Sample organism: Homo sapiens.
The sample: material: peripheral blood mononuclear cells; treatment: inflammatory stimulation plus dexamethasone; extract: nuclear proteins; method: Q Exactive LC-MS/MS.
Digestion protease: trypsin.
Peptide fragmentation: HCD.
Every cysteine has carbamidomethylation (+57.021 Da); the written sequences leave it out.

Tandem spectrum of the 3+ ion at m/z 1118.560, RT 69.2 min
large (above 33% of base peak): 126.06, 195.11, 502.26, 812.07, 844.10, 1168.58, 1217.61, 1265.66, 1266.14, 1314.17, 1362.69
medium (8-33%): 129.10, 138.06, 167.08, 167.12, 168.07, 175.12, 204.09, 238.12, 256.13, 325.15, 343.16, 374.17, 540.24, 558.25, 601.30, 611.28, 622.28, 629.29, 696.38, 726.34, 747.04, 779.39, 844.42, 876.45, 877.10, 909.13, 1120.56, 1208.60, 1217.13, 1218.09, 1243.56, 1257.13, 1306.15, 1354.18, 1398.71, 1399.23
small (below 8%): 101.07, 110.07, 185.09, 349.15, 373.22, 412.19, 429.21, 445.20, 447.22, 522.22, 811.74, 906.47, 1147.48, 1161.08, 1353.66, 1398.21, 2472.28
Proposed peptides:
* PSASSQAPPPPPPPSRPGPPPLPPSSSGNDETPR as its M+1 isotope	90%
Calculated mass: 3351.6484 Da
Share of listed intensity explained: 54%
Bond coverage: 12 of 33
Protein: WAS/WASL-interacting protein family member 1 (WIPF1, O43516)
Taxon: Homo sapiens
Measured neutral mass: 3352.658 Da (M+1 peak)
Residues whose order the peaks leave open: P1-S2, S5-Q6, P12-L22, P23-D30, T32-P33
Peaks accounted for: imm. Q 101.07, b2-H2O+ 167.08, internal PP-CO 167.12, y1+ 175.12, b2+ 185.09, internal PP 195.11, b3-H2O+ 238.12, b3+ 256.13, b4-H2O+ 325.15, b4+ 343.16, y3+ 373.22, internal ASSQ 374.17, b5-H2O+ 412.19, y4+ 502.26, b6-H2O+ 540.24, b6+ 558.25, a7+ 601.30, b7-H2O+ 611.28, y12++ 622.28, b7+ 629.29, b8+ 726.34, b18-H2O++ 844.42, y23++ 1168.58, y24-NH3++ 1208.60, y24++ 1217.13, y12+ 1243.56, y25-NH3++ 1257.13, y26++ 1314.17, y27-NH3++ 1354.18, y27++ 1362.69, y28++ 1398.21, y28++ isotope 1398.71